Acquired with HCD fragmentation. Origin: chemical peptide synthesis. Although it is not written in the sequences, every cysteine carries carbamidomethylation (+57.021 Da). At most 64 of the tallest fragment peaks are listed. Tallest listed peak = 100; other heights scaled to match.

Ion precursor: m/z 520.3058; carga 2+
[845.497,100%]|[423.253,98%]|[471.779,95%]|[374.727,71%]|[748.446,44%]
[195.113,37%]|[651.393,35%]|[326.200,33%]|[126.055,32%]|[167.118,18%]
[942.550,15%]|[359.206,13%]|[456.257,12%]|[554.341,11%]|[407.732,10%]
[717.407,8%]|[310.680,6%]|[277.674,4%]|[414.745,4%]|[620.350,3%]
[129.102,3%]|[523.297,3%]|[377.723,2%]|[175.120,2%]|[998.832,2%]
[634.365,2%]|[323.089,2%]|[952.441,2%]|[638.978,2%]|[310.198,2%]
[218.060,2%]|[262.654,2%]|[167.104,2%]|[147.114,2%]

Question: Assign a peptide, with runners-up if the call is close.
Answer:
#1 PPPPPPGPRK: 0.99

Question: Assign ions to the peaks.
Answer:
- 147.114: y1
- 554.341: y5
- 277.674: y5++
- 651.393: y6
- 326.200: y6++
- 748.446: y7
- 374.727: y7++
- 845.497: y8
- 423.253: y8++
- 942.550: y9
- 471.779: y9++
- 195.113: b2
- 129.102: y1-H2O
- 634.365: y6-NH3
- 167.118: a2